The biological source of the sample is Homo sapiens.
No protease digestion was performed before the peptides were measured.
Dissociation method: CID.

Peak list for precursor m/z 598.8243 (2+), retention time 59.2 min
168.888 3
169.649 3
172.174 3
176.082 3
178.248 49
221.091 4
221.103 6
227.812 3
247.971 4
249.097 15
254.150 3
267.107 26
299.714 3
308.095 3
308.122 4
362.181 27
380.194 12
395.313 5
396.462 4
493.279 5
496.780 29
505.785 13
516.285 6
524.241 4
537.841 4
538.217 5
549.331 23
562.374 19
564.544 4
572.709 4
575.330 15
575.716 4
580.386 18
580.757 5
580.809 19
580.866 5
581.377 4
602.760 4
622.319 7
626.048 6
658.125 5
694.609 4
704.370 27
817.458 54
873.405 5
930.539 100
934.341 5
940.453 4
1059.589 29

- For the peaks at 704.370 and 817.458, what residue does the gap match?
  Delta = 113.088; match: leucine or isoleucine (L/I) (residue mass 113.084).

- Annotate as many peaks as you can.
  b2-H2O at 249.097, b2 at 267.107, b6 2+ at 362.181, b3 at 380.194, b4 at 493.279, b8 2+ at 496.780, y4 at 575.330, b5 at 622.319, y5 at 704.370, y6 at 817.458, y7 at 930.539, y8 at 1059.589

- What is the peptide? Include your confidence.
  HEIIETIRW
Certainty: 99%
Also possible: n/a

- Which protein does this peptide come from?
  Histone-lysine N-methyltransferase, H3 lysine-79 specific (DOT1L, Q8TEK3), residues 35 to 43.

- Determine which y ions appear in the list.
  y4, y5, y6, y7 and y8.

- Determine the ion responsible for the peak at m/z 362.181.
  That's b6 2+ at m/z 362.181, in other words the first 6 residues (HEIIET), charge 2+.

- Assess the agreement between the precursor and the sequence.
  With a calculated m/z of 598.8248, the error comes to -0.8 ppm.